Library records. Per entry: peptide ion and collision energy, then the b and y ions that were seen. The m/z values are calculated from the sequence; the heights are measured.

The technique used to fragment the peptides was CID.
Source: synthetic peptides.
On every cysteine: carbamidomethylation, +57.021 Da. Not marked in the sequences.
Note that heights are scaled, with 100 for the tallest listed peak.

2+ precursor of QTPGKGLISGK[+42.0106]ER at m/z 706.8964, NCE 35
(230.114 1) <b2> / (515.306 2) <y9²⁺> / (531.289 4) <y4> / (543.817 1) <y10²⁺> / (592.343 100) <y11²⁺> /
(618.321 20) <y5> / (642.867 21) <y12²⁺> / (682.388 1) <b7> / (731.405 8) <y6> / (795.472 2) <b8> /
(844.489 3) <y7> / (901.510 25) <y8> / (1086.627 1) <y10> / (1183.679 16) <y11>

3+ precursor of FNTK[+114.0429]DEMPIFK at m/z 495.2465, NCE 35
(147.113 1) <y1> / (252.663 36) <y4²⁺> / (262.119 17) <b2> / (294.181 20) <y2> / (303.156 17) <b4²⁺> /
(318.183 8) <y5²⁺> / (360.669 14) <b5²⁺> / (363.166 6) <b3> / (382.704 6) <y6²⁺> / (407.265 10) <y3> /
(425.190 11) <b6²⁺> / (440.218 8) <y7²⁺> / (504.318 100) <y4> / (539.237 1) <b8²⁺> / (561.287 5) <y8²⁺> /
(595.779 2) <b9²⁺> / (605.304 8) <b4> / (611.810 30) <y9²⁺> / (635.359 29) <y5> / (668.832 8) <y10²⁺> /
(669.313 9) <b10²⁺> / (720.331 6) <b5> / (764.401 9) <y6> / (849.374 7) <b6> / (879.428 16) <y7> /
(980.414 7) <b7>

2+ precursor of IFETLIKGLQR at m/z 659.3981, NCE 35
(261.160 12) <b2> / (301.193 3) <y5²⁺> / (303.178 4) <y2> / (357.735 2) <y6²⁺> / (390.202 6) <b3> /
(414.277 1) <y7²⁺> / (416.262 7) <y3> / (423.260 4) <b7²⁺> / (464.801 26) <y8²⁺> / (473.283 100) <y4> /
(491.250 12) <b4> / (508.313 2) <b9²⁺> / (529.322 34) <y9²⁺> / (601.378 74) <y5> / (602.856 51) <y10²⁺> /
(604.334 25) <b5> / (714.462 61) <y6> / (717.418 13) <b6> / (827.546 22) <y7> / (845.513 1) <b7> /
(902.535 4) <b8> / (928.594 24) <y8> / (1015.619 3) <b9> / (1057.636 22) <y9> / (1143.677 3) <b10>

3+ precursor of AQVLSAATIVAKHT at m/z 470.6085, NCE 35
(200.103 21) <b2> / (299.171 9) <b3> / (385.219 2) <y3> / (412.255 3) <b4> / (420.751 1) <y8²⁺> /
(456.257 9) <y4> / (499.785 14) <y10²⁺> / (555.325 3) <y5> / (556.327 40) <y11²⁺> / (605.861 100) <y12²⁺> /
(645.880 18) <b13²⁺>

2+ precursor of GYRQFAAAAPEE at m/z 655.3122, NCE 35
(374.156 62) <y3> / (445.193 24) <y4> / (468.738 1) <b9²⁺> / (516.230 4) <y5> / (517.264 4) <b10²⁺> /
(545.270 2) <y10²⁺> / (581.786 7) <b11²⁺> / (587.267 6) <y6> / (723.357 7) <b6> / (794.394 11) <b7> /
(865.432 30) <b8> / (933.431 2) <y9> / (936.469 100) <b9>